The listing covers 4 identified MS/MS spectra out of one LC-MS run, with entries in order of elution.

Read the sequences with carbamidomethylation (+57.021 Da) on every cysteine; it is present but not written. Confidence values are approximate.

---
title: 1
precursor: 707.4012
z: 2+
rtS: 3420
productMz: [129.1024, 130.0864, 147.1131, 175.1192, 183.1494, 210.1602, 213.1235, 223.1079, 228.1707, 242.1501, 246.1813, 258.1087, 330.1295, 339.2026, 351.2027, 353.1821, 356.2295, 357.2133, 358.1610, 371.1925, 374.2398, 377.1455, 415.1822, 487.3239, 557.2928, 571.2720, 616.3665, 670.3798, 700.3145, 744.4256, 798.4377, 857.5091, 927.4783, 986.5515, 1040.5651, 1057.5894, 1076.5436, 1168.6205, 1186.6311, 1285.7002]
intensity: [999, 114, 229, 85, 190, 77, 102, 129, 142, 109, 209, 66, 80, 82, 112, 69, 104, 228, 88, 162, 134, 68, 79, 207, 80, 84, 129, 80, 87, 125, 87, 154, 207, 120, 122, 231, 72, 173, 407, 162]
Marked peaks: 129.1024 y1-18; 1186.6311 y10; 1057.5894 y9; 147.1131 y1; 357.2133 b3; 246.1813 y2; 487.3239 y4; 927.4783 b8; 1168.6205 b10; 371.1925 Q(+0.98)LQ internal; 1285.7002 y11; 857.5091 y7; 228.1707 b2; 374.2398 y3; 616.3665 y5; 744.4256 y6; 1040.5651 b9; 986.5515 y8; 130.0864 y1-17; 242.1501 LQ internal; 356.2295 y3-18; 798.4377 b7; 339.2026 b3-18; 670.3798 b6; 557.2928 b5; 330.1295 EAQ(+0.98) internal; 210.1602 b2-18; 258.1087 QE internal
Plausible peptides:
1. KVEAQ(+0.98)LQELQVK (confident, 99%)
PTMs: deamidation on Q5
Residues the ladder does not order: none

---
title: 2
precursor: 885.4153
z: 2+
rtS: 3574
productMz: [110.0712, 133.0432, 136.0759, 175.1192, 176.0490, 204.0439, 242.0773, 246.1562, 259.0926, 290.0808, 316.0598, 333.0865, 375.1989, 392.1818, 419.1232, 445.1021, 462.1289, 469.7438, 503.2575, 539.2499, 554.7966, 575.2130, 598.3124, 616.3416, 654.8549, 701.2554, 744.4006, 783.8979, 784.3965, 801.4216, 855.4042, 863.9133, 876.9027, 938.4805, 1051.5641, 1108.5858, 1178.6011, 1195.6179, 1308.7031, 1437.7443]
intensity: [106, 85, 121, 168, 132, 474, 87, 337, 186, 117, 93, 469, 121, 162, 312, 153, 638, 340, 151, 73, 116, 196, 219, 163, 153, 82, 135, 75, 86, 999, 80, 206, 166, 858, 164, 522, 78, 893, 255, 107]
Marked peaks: 801.4216 y7; 1195.6179 y11; 938.4805 y8; 462.1289 b3; 1108.5858 y10; 204.0439 b1; 333.0865 b2; 469.7438 y8^2; 246.1562 y2; 1308.7031 y12; 598.3124 y11^2; 575.2130 b4; 259.0926 EE internal; 175.1192 y1; 876.9027 p-17^2; 1051.5641 y9; 616.3416 y5; 654.8549 y12^2; 503.2575 y4; 744.4006 y6; 176.0490 a1; 375.1989 y3; 554.7966 y10^2; 1437.7443 y13; 110.0712 imm H; 784.3965 y7-17; 133.0432 imm C(cam); 701.2554 b6-18; 1178.6011 y11-17; 783.8979 y14^2
Plausible peptides:
1. (+43.01)-CEELSGLHGQLQEAR (confident, 99%)
PTMs: carbamylation on the N-terminus
Residues the ladder does not order: none

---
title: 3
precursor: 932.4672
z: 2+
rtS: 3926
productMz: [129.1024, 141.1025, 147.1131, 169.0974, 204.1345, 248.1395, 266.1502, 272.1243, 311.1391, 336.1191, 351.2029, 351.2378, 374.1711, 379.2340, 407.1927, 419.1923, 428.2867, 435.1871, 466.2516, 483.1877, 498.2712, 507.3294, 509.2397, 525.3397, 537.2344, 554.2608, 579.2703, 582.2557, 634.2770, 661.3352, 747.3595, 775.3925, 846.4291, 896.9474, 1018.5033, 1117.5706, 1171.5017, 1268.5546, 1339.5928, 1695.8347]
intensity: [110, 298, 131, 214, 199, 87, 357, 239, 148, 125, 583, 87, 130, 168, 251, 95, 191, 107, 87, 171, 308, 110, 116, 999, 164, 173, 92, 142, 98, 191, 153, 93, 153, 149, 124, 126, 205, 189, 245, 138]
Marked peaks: 525.3397 y5; 266.1502 b3; 141.1025 a2; 1339.5928 b12; 169.0974 b2; 428.2867 y4; 379.2340 PPAI internal; 747.3595 b7; 846.4291 b8; 896.9474 y16^2; 1695.8347 y15; 147.1131 y1; 1117.5706 y10; 1018.5033 y9; 129.1024 y1-18; 634.2770 b6; 579.2703 PACHL internal; 248.1395 b3-18
Plausible peptides:
1. APPACHLVFCGEPPAIK (confident, 99%)
PTMs: only the fixed ones
Residues the ladder does not order: A4-H6, F9-E12, P14-I16

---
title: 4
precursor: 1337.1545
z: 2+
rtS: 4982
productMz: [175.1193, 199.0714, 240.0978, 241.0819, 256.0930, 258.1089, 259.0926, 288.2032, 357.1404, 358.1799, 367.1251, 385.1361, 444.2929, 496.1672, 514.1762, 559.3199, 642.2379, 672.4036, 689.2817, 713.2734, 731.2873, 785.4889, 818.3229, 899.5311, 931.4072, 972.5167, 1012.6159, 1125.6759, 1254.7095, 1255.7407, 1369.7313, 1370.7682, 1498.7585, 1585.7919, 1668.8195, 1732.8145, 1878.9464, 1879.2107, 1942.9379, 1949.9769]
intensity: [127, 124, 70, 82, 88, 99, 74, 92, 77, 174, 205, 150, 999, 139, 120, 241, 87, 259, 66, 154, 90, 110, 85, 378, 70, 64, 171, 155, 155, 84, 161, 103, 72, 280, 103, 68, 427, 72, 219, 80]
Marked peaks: 444.2929 y4; 899.5311 y8; 672.4036 y6; 559.3199 y5; 358.1799 PLM(+15.99) internal; 1012.6159 y9; 713.2734 b7-18; 385.1361 b4-18; 175.1193 y1; 514.1762 b5-18; 785.4889 y7; 258.1089 EQ internal; 288.2032 y2; 731.2873 b7; 642.2379 b6-18; 241.0819 b2-18; 259.0926 b2; 240.0978 EQ-18 internal; 689.2817 PLM(+15.99)SED internal
Plausible peptides:
1. EEGSEQAPLM(+15.99)SEDELINIIDGVLR (probable, 90%)
PTMs: oxidation on M10
Residues the ladder does not order: G3-A7, P8-L15, G21-V22

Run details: Derived from Homo sapiens. Conditions of this sample: clinical group: histologically normal; time: fetal; material: placenta; extract: basic reversed-phase peptide fractionation; method: basic reversed-phase fractionation, LTQ Orbitrap Elite; fraction: 19. The enzyme used for digestion was trypsin. These are HCD spectra.